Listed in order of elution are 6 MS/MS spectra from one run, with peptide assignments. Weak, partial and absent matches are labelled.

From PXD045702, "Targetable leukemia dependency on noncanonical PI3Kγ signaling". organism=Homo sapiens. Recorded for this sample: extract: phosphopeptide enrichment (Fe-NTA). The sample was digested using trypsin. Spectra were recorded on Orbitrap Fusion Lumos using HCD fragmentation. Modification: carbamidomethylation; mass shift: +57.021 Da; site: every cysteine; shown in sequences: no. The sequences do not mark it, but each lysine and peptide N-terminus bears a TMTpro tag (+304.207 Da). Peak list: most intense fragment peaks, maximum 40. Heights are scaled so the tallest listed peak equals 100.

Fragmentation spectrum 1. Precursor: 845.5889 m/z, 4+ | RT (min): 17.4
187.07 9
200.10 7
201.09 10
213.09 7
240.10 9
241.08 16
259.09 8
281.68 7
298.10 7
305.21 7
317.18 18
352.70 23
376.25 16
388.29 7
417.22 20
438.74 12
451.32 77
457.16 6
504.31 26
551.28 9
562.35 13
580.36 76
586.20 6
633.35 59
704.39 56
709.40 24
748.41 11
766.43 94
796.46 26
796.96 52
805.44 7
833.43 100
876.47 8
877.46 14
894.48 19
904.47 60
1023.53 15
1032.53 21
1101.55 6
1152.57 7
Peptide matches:
- AQEAEAQS[Phospho]EDDDEDT[Phospho]EEEQGEEK (99%)
Calculated monoisotopic mass: 3378.3318 Da
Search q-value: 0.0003
Protein: Nucleolar MIF4G domain-containing protein 1 (NOM1, Q5C9Z4)
Location: 273-295
Fragment matches: {"b5+": 833.43, "y4+": 766.43, "y1+": 451.32, "y2+": 580.36, "b6+": 904.47, "b3+": 633.35, "b4+": 704.39, "b2+": 504.31, "y3+": 709.40, "b7+": 1032.53, "y5+": 894.48, "internal EE-H2O": 241.08, "b1+": 376.25, "y6+": 1023.53, "y5-NH3+": 877.46, "y2-H2O+": 562.35, "y5-H2O++": 438.74, "y4-H2O+": 748.41, "internal EA": 201.09, "internal GE": 187.07, "y5-H2O+": 876.47, "internal EE": 259.09, "a5+": 805.44, "y7+": 1152.57, "cleaved tag": 305.21, "internal AQ": 200.10, "y2-H2O++": 281.68, "b8-H3PO4+": 1101.55}

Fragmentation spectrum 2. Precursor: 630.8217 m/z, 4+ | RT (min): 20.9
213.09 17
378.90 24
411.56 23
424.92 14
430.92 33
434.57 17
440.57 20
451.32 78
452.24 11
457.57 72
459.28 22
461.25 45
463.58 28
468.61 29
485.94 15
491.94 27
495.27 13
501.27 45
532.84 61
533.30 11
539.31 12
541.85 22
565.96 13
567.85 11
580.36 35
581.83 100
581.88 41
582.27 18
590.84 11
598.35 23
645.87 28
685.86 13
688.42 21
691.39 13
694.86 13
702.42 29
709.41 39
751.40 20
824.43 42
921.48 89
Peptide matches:
- RKGS[Phospho]DS[Phospho]SIPDEEK (55%)
- RKGS[Phospho]DSS[Phospho]IPDEEK (40%)
The fragments leave the site open.
Protein: Probable JmjC domain-containing histone demethylation protein 2C (JMJD1C, Q15652)
Location: 314-326
Fragment matches under the best match: {"y5+": 921.48, "y1+": 451.32, "y5++": 461.25, "y4+": 824.43, "y3+": 709.41, "y2+": 580.36, "b5+++": 411.56, "b8-H3PO4++": 751.40, "y3-H2O+": 691.39, "b7-H3PO4++": 694.86, "b5-H3PO4++": 567.85, "y5-H2O++": 452.24}

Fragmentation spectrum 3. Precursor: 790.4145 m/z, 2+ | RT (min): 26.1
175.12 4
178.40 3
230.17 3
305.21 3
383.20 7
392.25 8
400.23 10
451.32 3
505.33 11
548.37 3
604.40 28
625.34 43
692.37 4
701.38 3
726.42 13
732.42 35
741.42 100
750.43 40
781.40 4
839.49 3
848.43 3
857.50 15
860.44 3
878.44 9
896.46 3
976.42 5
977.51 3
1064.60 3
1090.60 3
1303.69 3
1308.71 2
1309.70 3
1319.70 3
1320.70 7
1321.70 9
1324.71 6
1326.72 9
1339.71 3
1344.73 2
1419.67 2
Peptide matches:
- SIVPSS[Phospho]PQPQR (90%)
- SIVPS[Phospho]SPQPQR (5%)
The fragments leave the site open.
Calculated monoisotopic mass: 1578.8092 Da
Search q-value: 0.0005
Protein: Stromal interaction molecule 2 (STIM2, Q9P246)
Location: 518-528
Fragment matches under the best match: {"prec-H3PO4++": 741.42, "y5+": 625.34, "b3+": 604.40, "b6-H3PO4+": 857.50, "b2+": 505.33, "y3+": 400.23, "y8-H3PO4+": 878.44, "b1+": 392.25, "y3-NH3+": 383.20, "y8+": 976.42, "y1+": 175.12, "prec-H2O++": 781.40, "cleaved tag": 305.21, "y10-H3PO4+": 1090.60, "y9-H3PO4+": 977.51}

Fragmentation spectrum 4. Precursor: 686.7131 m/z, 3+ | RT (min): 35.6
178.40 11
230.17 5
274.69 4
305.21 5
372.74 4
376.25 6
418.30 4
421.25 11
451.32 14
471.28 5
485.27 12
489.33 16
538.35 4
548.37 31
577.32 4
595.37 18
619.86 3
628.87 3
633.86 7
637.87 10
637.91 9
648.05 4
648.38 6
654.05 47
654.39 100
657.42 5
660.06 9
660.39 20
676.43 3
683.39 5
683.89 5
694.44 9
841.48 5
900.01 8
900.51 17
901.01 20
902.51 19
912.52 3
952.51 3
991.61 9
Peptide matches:
- DRPVS[Phospho]QPSLVGSK (99%)
Calculated monoisotopic mass: 2057.1168 Da
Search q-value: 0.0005
Protein: Serine/threonine-protein kinase WNK1 (WNK1, Q9H4A3)
Location: 163-175
Fragment matches: {"prec-H3PO4+++ isotope": 654.39, "prec-H3PO4+++": 654.05, "y3+": 595.37, "y1+": 451.32, "b6-H3PO4++": 485.27, "b5-H3PO4++": 421.25, "y4+": 694.44, "y7+": 991.61, "b9-H3PO4++": 633.86, "cleaved tag": 305.21, "b10-H3PO4++ isotope": 683.89, "b10-H3PO4++": 683.39, "b5-H3PO4+": 841.48, "b8-H3PO4++": 577.32, "y2+": 538.35, "y4-H2O+": 676.43}

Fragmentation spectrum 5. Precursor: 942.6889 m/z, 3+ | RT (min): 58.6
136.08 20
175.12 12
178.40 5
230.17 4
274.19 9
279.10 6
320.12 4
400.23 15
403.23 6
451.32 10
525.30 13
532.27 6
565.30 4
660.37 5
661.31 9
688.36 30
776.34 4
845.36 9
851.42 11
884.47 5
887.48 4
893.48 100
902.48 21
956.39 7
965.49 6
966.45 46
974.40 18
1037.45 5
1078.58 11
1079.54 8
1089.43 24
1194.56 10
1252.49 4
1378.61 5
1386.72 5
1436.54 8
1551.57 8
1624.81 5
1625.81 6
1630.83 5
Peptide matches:
- GYYYDLDDS[Phospho]YDES[Phospho]DEEEVR (98%)
Calculated monoisotopic mass: 2825.0479 Da
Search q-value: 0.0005
Protein: Genetic suppressor element 1 (GSE1, Q14687)
Location: 754-772
Fragment matches: {"b5+": 966.45, "b3+": 688.36, "y9-H3PO4+": 1089.43, "Imm-Y": 136.08, "y8-H3PO4+": 974.40, "b2+": 525.30, "y1+": 175.12, "b4+": 851.42, "b7+": 1194.56, "y2+": 274.19, "y5+": 661.31, "y7-H3PO4+": 845.36, "b6+": 1079.54, "y4+": 532.27, "internal YD": 279.10, "y3+": 403.23, "b9-H3PO4+": 1378.61, "a3+": 660.37, "y6+": 776.34, "y10-H3PO4+": 1252.49}

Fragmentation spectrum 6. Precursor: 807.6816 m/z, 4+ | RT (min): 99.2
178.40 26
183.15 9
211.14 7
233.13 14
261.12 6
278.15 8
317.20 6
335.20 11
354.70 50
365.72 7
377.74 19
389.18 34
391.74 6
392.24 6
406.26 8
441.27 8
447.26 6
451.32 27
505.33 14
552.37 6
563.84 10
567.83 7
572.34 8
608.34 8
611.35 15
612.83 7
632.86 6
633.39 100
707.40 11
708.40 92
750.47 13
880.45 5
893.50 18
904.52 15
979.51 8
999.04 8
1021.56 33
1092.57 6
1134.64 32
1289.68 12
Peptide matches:
- SIQPYQIPITGPAAVTSQS[Phospho]PVPCK (70%)
- SIQPYQIPITGPAAVTS[Phospho]QSPVPCK (15%)
- SIQPYQIPITGPAAVT[Phospho]SQSPVPCK (5%)
The fragments leave the site open.
Protein: Regulator of MON1-CCZ1 complex (RMC1, Q96DM3)
Location: 311-334
Fragment matches under the best match: {"b3+": 633.39, "y3+": 708.40, "y3++": 354.70, "internal QPY": 389.18, "b6+": 1021.56, "b7+": 1134.64, "y1+": 451.32, "b5+": 893.50, "y5+": 904.52, "y2+": 611.35, "internal PY-CO": 233.13, "b2+": 505.33, "y9-H3PO4+": 1289.68, "internal IP-CO": 183.15, "internal IP": 211.14, "internal PY": 261.12, "b1+": 392.24}